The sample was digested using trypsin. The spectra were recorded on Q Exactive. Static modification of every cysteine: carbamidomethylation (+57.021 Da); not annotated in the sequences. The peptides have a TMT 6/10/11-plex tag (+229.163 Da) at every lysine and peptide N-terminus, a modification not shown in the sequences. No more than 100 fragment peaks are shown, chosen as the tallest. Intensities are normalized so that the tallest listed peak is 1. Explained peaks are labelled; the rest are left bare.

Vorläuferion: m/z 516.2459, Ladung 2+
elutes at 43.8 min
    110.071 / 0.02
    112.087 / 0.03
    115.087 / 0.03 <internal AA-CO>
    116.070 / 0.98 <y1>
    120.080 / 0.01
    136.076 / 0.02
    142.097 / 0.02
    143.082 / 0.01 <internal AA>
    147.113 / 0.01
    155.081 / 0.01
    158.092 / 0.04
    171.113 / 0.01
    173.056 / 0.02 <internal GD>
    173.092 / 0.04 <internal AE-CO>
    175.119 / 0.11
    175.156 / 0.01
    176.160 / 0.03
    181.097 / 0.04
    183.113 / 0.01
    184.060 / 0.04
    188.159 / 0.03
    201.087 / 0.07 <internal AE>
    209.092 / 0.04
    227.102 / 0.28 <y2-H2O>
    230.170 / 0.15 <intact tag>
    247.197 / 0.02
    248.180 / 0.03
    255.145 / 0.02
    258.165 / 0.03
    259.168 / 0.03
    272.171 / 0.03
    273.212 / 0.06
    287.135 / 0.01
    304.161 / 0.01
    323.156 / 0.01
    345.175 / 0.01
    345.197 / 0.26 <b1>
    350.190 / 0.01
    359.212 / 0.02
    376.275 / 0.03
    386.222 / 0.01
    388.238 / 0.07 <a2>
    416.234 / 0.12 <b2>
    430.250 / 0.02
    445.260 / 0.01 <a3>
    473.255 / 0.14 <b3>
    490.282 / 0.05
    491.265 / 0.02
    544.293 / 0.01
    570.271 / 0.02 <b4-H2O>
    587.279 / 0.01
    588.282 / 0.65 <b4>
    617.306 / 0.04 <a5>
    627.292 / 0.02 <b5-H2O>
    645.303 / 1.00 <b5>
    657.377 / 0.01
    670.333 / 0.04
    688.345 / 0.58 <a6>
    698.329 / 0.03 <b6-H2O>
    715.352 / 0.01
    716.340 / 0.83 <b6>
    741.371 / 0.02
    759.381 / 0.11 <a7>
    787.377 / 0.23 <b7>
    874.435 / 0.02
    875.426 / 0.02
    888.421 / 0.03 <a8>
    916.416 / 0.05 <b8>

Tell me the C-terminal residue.
Proline (P).

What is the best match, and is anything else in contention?
DAGDGAAEP
Assignment confidence: 0.99